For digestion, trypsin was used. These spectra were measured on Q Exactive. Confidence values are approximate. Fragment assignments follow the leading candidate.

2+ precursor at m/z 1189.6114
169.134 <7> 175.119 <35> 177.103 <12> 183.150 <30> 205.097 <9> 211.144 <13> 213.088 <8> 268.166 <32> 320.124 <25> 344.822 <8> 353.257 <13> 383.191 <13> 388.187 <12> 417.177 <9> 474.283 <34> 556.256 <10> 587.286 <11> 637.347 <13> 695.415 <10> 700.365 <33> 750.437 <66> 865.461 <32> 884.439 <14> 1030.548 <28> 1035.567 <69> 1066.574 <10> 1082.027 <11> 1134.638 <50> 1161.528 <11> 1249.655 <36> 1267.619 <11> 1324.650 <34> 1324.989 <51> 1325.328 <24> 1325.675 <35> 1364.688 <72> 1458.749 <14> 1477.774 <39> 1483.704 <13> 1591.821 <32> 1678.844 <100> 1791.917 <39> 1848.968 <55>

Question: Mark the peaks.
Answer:
175.119	y1+ +R
474.283	y3+ +WL
637.347	y4+ +Y
750.437	y5+ +L
865.461	y6+ +D
1035.567	y8+ +GI
1134.638	y9+ +V
1249.655	y10+ +D
1364.688	y11+ +D
1477.774	y12+ +I
1591.821	y13+ +N
1678.844	y14+ +S
1791.917	y15+ +L
1848.968	y16+ +G
205.097	b2+ +GF
320.124	b3+ +D
417.177	b4+ +P
587.286	b6+ +LG
700.365	b7+ +L
177.103	a2+
183.150	internal PL-CO
211.144	internal PL
213.088	internal DP
268.166	internal PLG
383.191	internal DPLG

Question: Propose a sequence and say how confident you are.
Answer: GFDPLGLSNIDDVGIDLYWLR
Certainty: very high